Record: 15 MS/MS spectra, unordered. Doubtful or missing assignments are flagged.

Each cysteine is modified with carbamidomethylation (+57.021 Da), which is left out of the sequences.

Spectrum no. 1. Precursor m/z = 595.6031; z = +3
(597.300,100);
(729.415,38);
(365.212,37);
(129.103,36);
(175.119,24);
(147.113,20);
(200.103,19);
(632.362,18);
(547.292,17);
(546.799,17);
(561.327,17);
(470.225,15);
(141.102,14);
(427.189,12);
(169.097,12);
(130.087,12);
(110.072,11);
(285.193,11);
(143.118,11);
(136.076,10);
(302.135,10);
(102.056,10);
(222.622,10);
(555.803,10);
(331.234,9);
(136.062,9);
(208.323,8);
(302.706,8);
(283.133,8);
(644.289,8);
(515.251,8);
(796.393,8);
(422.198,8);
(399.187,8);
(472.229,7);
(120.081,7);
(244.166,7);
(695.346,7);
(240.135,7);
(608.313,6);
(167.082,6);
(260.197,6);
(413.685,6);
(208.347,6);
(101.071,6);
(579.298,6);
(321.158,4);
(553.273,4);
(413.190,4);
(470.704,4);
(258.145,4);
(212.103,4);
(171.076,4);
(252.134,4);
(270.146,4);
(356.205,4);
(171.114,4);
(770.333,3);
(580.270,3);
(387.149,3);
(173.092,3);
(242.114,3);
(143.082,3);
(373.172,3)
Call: KEEGAEGS(ph)TSPATEALK, probability 0.45 / KEEGAEGST(ph)SPATEALK, probability 0.30 / KEEGAEGSTS(ph)PATEALK, probability 0.25
Taxon: Neurospora crassa
Fragment annotation for the leading candidate:
mz,ion
102.056,immonium E
129.103,y1-18
130.087,y1-17
147.113,y1
240.135,b2-18
252.134,PAT-18 internal
258.145,b2
260.197,y2
270.146,PAT internal
302.135,ATE internal
331.234,y3
356.205,y7-18(2+)
365.212,y7(2+)
373.172,ATEA internal
387.149,EEGA internal
399.187,PATE internal
470.225,PATEA internal
515.251,b5
561.327,y5
632.362,y6
644.289,b6
729.415,y7
770.333,b8-98

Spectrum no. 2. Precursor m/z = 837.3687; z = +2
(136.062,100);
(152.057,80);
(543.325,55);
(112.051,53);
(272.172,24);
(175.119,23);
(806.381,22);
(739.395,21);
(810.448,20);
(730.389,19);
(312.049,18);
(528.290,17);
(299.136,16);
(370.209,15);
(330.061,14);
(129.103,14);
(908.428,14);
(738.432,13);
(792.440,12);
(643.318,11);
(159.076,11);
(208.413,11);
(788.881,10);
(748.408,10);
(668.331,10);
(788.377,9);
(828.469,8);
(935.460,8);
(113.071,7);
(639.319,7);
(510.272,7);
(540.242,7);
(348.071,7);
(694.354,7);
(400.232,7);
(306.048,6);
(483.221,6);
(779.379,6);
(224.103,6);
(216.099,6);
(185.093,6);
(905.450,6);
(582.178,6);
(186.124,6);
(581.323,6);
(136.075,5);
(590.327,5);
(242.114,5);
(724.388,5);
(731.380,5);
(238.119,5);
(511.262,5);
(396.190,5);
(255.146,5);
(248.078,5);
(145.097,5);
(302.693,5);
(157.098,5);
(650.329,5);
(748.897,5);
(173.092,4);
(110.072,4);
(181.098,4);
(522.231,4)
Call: TGGT(ph)PSGKPST(ph)PSALR, probability 0.75 / TGGT(ph)PSGKPS(ph)TPSALR, probability 0.20
Taxon: Neurospora crassa
Fragment annotation for the leading candidate:
mz,ion
159.076,b2
175.119,y1
216.099,b3
224.103,PSG-18 internal
242.114,PSG internal
299.136,b4-98
370.209,PSGK internal
396.190,b5-98
483.221,b6-98
540.242,b7-98
543.325,y5
590.327,y12-98(2+)
639.319,y12(2+)
668.331,b8-98
788.377,prec-98(2+)
788.881,prec-98(2+) 13C
810.448,y8-98
908.428,y8

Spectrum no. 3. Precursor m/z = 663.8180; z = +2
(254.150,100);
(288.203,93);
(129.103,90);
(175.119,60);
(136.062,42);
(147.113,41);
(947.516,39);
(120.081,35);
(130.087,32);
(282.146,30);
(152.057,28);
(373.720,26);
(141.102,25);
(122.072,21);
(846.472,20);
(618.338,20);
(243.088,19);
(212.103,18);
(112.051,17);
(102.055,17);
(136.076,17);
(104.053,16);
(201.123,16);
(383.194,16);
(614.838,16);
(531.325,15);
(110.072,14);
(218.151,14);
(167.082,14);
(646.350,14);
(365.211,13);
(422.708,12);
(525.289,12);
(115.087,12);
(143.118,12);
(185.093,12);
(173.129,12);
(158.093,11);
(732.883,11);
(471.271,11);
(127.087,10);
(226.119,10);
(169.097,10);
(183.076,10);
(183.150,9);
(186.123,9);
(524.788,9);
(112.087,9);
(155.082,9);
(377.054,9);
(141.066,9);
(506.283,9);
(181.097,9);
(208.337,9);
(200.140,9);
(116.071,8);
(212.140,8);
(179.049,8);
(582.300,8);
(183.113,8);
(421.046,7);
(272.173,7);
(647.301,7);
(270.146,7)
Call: (ac)-AS(ph)VTSLDKDLR, probability 0.99
Mods: acetylation on the N-terminus and phosphorylation on S2
Backbone bonds with an ion: 6 of 10
Taxon: Neurospora crassa
Fragment annotation:
mz,ion
112.087,immonium R-17
158.093,y1-17
175.119,y1
183.076,b2-98
282.146,b3-98
288.203,y2
383.194,b4-98
531.325,y4
646.350,y5
846.472,y7
947.516,y8

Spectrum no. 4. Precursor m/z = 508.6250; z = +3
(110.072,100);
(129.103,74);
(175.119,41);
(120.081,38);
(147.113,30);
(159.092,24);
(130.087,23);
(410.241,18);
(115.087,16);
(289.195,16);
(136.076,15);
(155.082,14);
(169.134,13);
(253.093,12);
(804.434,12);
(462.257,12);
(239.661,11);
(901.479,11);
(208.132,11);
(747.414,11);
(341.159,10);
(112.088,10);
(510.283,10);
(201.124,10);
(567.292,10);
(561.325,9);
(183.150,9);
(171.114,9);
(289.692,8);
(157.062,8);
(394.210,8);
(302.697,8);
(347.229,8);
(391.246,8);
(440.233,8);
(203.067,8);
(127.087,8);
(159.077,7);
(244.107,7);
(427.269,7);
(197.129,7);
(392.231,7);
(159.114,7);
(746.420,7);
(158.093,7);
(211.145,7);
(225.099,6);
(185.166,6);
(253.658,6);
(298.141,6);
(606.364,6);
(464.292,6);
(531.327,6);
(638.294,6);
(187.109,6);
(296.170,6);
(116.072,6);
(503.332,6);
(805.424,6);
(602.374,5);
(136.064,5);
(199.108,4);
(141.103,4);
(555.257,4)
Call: QGKLPVPGWVDTVK, probability 0.99
Mods: none
Backbone bonds with an ion: 7 of 13
Taxon: Neurospora crassa
Fragment annotation:
mz,ion
129.103,y1-18
130.087,y1-17
147.113,y1
158.093,a2
159.092,immonium W
253.658,b5-18(2+)
296.170,b3-18
341.159,PGW internal
347.229,y3
410.241,b4-17
427.269,b4
440.233,VPGW internal
462.257,y4
555.257,PGWVD internal
561.325,y5
606.364,b6-17
804.434,y7
901.479,y8

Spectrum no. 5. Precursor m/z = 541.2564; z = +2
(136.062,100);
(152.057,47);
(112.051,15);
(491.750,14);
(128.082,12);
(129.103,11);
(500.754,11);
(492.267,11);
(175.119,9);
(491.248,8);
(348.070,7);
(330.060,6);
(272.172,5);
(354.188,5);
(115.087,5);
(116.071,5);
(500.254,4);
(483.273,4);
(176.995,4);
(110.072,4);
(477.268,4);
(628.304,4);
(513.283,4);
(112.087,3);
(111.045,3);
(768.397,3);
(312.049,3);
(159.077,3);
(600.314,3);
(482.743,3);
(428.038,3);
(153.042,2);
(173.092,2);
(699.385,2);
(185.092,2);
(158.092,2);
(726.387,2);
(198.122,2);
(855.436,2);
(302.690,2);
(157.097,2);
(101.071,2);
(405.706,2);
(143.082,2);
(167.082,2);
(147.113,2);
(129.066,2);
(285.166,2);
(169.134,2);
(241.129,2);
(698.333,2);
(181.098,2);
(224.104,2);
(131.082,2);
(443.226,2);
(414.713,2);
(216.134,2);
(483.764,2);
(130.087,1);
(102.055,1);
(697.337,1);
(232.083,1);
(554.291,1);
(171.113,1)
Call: KSS(ph)VSPPSGR, probability 0.80 / KS(ph)SVSPPSGR, probability 0.10
Taxon: Neurospora crassa
Fragment annotation for the leading candidate:
mz,ion
112.087,immonium R-17
158.092,y1-17
175.119,y1
198.122,b2-18
216.134,b2
492.267,prec-98(2+)
513.283,y5
600.314,y6
699.385,y7
768.397,y8-98
855.436,y9-98

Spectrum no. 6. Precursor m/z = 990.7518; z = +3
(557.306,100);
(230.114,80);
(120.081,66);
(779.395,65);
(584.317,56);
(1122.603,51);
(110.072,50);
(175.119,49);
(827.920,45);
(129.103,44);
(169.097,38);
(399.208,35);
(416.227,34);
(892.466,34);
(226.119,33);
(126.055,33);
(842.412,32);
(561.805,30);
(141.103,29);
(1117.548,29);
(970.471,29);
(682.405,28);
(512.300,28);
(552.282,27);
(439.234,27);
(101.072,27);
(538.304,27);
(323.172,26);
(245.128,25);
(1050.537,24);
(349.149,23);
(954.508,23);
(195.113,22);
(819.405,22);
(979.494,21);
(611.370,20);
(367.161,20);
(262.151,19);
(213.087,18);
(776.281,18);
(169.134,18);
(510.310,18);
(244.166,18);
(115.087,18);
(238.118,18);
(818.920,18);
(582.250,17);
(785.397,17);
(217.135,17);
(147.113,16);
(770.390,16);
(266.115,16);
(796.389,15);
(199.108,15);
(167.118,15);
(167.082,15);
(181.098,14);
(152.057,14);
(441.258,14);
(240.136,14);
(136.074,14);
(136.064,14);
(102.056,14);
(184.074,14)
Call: (ac)-SDDRMEIS(ph)DEEGSSLFASPTHPPTSR, probability 0.50 / (ac)-SDDRMEISDEEGSS(ph)LFASPTHPPTSR, probability 0.20 / (ac)-S(ph)DDRMEISDEEGSSLFASPTHPPTSR, probability 0.10 / (ac)-SDDRMEISDEEGS(ph)SLFASPTHPPTSR, probability 0.10
Taxon: Neurospora crassa
Fragment annotation for the leading candidate:
mz,ion
102.056,a1
110.072,immonium H
120.081,immonium F
175.119,y1
245.128,y2-17
262.151,y2
557.306,y5
776.281,b6
892.466,y8
979.494,y9
1050.537,y10

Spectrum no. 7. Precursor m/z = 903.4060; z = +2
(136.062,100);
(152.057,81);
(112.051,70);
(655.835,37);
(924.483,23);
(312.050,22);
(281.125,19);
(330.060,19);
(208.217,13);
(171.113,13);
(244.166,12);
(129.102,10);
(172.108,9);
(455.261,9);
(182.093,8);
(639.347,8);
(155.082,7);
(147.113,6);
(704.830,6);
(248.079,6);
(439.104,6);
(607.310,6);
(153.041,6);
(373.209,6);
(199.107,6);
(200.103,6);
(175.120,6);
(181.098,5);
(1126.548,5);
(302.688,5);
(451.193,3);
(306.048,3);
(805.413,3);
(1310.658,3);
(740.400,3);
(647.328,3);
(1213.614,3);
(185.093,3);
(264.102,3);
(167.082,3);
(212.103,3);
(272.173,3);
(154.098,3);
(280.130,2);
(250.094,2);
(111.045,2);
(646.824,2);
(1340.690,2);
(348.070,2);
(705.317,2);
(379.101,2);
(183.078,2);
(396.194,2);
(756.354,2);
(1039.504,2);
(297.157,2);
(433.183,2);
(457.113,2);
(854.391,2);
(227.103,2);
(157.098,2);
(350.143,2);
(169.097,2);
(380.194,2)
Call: S(ph)PNSTISDPSTPSPNPK, probability 0.90
Mods: phosphorylation on S1
Backbone bonds with an ion: 10 of 16
Taxon: Neurospora crassa
Fragment annotation:
mz,ion
129.102,y1-18
147.113,y1
167.082,b2-98
244.166,y2
281.125,b3-98
379.101,b3
455.261,y4
639.347,y6
740.400,y7
924.483,y9
1039.504,y10
1126.548,y11
1340.690,y13

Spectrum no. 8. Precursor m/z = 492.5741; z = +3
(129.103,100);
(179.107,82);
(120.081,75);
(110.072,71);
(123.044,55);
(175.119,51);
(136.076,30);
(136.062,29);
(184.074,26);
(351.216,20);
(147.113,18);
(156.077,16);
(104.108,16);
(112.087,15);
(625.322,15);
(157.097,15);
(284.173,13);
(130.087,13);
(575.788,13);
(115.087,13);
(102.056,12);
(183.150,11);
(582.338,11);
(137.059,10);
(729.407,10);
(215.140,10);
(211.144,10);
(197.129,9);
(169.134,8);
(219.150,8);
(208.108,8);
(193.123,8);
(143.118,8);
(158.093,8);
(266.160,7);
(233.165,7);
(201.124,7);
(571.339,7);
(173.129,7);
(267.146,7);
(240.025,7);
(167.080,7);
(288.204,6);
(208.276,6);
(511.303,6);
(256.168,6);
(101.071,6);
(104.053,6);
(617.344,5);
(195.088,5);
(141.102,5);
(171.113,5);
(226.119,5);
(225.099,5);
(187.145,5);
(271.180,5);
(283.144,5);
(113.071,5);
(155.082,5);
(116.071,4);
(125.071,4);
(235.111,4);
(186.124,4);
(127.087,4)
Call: KVS(ph)MIEETFRR, probability 0.50 / KVSMIEET(ph)FRR, probability 0.40
Taxon: Neurospora crassa
Fragment annotation for the leading candidate:
mz,ion
102.056,immonium E
104.053,immonium M
112.087,immonium R-17
120.081,immonium F
158.093,y1-17
175.119,y1
211.144,b2-17
575.788,y9-98(2+)
625.322,y10-98(2+)

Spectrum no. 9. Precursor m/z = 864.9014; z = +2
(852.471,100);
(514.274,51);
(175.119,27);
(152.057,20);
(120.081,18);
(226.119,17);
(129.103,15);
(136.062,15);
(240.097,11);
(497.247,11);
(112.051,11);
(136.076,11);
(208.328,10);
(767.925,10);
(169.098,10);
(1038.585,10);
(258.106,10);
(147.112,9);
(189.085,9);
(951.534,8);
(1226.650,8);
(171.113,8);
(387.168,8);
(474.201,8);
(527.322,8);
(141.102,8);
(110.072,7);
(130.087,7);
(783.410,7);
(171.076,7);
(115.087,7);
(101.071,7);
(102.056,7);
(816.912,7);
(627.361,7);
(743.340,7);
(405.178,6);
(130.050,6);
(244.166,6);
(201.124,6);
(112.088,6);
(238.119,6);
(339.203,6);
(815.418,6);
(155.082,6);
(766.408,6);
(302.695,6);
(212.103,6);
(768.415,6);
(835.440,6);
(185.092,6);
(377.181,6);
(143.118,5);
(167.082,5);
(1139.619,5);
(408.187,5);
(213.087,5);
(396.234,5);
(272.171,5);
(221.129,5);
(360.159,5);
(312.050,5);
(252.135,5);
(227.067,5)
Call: STS(ph)FSTSVPQIPNQR, probability 0.60 / S(ph)TSFSTSVPQIPNQR, probability 0.25 / ST(ph)SFSTSVPQIPNQR, probability 0.15
Taxon: Neurospora crassa
Fragment annotation for the leading candidate:
mz,ion
101.071,immonium Q
112.088,immonium R-17
120.081,immonium F
171.076,b2-18
175.119,y1
189.085,b2
212.103,PN internal
226.119,PQ internal
258.106,b3-98
339.203,PQI internal
405.178,b4-98
497.247,y4-17
514.274,y4
627.361,y5
835.440,y7-17
852.471,y7
951.534,y8
1139.619,y10
1226.650,y11

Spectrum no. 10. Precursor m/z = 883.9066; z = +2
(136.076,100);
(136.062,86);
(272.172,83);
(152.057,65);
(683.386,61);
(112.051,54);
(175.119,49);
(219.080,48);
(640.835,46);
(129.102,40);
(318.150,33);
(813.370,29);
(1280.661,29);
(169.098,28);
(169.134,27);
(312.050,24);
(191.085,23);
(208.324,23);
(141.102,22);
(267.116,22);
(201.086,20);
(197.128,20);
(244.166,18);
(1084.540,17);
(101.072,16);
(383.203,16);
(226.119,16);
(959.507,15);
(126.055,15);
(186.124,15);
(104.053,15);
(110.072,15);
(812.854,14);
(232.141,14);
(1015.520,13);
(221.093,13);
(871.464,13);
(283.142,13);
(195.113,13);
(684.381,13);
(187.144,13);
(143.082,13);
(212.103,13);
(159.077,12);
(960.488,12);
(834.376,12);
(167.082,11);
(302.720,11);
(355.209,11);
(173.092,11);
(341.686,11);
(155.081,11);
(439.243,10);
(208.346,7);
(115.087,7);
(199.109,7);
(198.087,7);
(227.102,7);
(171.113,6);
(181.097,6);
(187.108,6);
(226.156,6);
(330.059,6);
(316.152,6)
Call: SMVAPVS(ph)GSSTPGPSVAR, probability 0.90
Mods: phosphorylation on S7
Backbone bonds with an ion: 6 of 17
Taxon: Neurospora crassa
Fragment annotation:
mz,ion
104.053,immonium M
175.119,y1
191.085,a2
219.080,b2
318.150,b3
640.835,y14-98(2+)
683.386,y7
871.464,y9
1015.520,y11
1084.540,y12-98
1280.661,y14-98

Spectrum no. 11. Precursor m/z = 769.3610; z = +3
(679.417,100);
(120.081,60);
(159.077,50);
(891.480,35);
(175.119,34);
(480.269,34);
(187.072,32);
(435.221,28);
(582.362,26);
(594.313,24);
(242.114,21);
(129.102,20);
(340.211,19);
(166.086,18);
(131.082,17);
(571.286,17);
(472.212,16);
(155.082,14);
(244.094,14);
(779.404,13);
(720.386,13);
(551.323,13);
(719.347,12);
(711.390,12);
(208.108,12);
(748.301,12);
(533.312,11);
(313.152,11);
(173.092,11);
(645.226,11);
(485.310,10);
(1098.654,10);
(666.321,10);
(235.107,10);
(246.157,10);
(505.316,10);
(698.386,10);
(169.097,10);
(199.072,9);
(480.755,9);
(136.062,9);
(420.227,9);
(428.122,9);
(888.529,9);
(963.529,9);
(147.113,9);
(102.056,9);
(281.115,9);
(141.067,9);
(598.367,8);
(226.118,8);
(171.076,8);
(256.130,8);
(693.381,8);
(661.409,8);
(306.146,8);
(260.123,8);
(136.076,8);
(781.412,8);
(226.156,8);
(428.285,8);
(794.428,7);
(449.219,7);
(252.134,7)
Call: DAGSGS(ph)LPRT(ph)PTDLVPPGPALK, probability 0.30 / DAGSGSLPRT(ph)PT(ph)DLVPPGPALK, probability 0.25 / DAGS(ph)GSLPRT(ph)PTDLVPPGPALK, probability 0.15 / DAGSGS(ph)LPRTPT(ph)DLVPPGPALK, probability 0.10 / other, probability 0.20
Fragment annotation for the leading candidate:
mz,ion
129.102,y1-18
147.113,y1
159.077,a2
187.072,b2
226.118,GPA internal
244.094,b3
252.134,PPG internal
340.211,y7(2+)
420.227,PPGPA internal
428.285,y4
485.310,y5
533.312,PPGPAL internal
582.362,y6
679.417,y7
748.301,PRT(ph)PTD internal

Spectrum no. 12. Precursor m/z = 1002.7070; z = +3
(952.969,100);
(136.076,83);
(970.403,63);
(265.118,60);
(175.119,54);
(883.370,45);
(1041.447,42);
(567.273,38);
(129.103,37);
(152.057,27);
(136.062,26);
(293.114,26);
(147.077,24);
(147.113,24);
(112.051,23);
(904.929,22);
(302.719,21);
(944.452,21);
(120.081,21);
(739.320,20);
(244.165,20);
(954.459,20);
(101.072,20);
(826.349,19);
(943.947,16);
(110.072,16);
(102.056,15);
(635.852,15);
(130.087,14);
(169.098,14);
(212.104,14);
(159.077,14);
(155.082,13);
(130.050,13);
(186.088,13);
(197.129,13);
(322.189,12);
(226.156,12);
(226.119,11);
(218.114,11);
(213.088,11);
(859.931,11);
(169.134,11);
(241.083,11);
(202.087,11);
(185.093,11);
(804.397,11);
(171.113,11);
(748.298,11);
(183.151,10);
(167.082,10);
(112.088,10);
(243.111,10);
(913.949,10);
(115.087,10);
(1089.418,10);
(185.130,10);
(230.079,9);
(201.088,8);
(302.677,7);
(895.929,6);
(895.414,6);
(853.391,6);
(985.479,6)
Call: YEPYRDDDS(ph)EEEDGGQASGSGDNMFR, probability 0.75 / YEPY(ph)RDDDSEEEDGGQASGSGDNMFR, probability 0.10
Taxon: Neurospora crassa
Fragment annotation for the leading candidate:
mz,ion
101.072,immonium Q
102.056,immonium E
112.088,immonium R-17
120.081,immonium F
136.076,immonium Y
175.119,y1
230.079,DGG internal
243.111,GGQ internal
265.118,a2
293.114,b2
322.189,y2
567.273,y4
739.320,y6
826.349,y7
883.370,y8
970.403,y9
1041.447,y10

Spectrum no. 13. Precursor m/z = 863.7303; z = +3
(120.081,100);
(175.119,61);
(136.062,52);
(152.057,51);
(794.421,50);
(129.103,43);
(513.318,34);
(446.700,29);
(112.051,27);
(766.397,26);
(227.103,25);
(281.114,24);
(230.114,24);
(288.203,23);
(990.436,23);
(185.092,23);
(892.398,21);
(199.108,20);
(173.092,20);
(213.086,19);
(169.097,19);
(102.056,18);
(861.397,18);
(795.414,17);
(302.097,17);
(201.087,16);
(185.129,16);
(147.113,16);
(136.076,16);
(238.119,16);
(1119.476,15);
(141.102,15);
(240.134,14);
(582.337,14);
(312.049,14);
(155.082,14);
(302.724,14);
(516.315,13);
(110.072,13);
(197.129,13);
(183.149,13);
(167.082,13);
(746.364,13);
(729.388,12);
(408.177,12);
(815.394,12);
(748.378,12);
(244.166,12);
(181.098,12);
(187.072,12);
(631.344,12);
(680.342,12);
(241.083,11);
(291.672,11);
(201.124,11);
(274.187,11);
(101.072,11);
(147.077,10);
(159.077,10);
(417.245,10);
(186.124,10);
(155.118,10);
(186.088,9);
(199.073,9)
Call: LAASPSPAAVDSGDEDTLPDS(ph)PAAVR, probability 0.90
Mods: phosphorylation on S21
Backbone bonds with an ion: 6 of 25
Taxon: Neurospora crassa
Fragment annotation:
mz,ion
102.056,immonium E
175.119,y1
185.129,b2
230.114,AAS internal
240.134,PAA internal
274.187,y2
291.672,y6-98(2+)
302.097,GDE internal
446.700,y8(2+)
513.318,y5
582.337,y6-98
766.397,b9
794.421,y8-98
892.398,y8

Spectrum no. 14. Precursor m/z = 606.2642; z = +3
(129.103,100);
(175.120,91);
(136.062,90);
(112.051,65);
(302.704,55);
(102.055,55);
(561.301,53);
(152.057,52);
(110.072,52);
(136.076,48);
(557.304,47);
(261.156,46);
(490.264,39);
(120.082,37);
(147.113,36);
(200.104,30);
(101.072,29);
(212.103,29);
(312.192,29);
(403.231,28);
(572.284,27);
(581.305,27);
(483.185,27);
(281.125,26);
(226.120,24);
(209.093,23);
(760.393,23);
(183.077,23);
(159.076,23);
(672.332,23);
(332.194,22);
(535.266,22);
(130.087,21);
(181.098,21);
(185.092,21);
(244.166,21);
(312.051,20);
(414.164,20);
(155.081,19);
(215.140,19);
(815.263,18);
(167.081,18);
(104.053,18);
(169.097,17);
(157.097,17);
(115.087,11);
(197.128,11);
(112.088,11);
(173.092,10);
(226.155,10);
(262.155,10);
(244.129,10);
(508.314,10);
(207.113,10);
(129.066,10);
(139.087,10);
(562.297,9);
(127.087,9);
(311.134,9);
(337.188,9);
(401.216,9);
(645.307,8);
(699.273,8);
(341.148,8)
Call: FSS(ph)PNSDLEAQASAANK, probability 0.70 / FS(ph)SPNSDLEAQASAANK, probability 0.20 / FSSPNS(ph)DLEAQASAANK, probability 0.10
Taxon: Neurospora crassa
Fragment annotation for the leading candidate:
mz,ion
101.072,immonium Q
102.055,immonium E
120.082,immonium F
129.103,y1-18
130.087,y1-17
147.113,y1
207.113,a2
244.129,y2-17
261.156,y2
332.194,y3
403.231,y4
414.164,PNSD internal
490.264,y5
561.301,y6
672.332,y7-17
760.393,y8
815.263,b7

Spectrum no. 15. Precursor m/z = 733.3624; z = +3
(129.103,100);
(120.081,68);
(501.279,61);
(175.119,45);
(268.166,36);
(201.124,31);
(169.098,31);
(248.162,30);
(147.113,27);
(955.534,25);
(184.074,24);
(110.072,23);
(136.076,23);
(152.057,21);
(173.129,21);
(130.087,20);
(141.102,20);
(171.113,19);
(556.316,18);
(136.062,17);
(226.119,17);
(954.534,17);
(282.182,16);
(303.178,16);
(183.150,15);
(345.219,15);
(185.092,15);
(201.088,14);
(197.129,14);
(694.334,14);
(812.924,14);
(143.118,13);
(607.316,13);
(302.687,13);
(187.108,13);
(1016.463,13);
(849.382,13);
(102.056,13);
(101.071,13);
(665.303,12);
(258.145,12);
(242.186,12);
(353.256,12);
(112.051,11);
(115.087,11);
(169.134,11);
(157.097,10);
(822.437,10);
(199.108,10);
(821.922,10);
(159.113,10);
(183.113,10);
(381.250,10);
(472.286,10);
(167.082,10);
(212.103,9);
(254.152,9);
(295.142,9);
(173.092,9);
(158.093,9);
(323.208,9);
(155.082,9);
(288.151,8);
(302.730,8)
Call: ISVASPPKGDGSS(ph)IKSPFDTK, probability 0.40 / ISVASPPKGDGS(ph)SIKSPFDTK, probability 0.30 / ISVAS(ph)PPKGDGSSIKSPFDTK, probability 0.20
Taxon: Neurospora crassa
Fragment annotation for the leading candidate:
mz,ion
120.081,immonium F
129.103,y1-18
130.087,y1-17
147.113,y1
173.092,y3-18(2+)
173.129,a2
183.113,b2-18
201.124,b2
248.162,y2
258.145,SVA internal
282.182,b3-18
323.208,PPK internal
607.316,y5
694.334,y6
821.922,y16-98(2+)
822.437,y7

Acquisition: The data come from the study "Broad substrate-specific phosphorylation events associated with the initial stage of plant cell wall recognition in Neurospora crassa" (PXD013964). The sample under study is from Neurospora crassa. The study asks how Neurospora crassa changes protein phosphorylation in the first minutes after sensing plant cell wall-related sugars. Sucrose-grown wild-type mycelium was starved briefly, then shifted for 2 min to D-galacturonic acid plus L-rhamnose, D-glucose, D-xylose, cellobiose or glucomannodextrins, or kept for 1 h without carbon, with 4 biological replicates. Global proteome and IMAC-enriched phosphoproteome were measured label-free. Proteins were cut into peptides with trypsin. These spectra were measured on Q Exactive.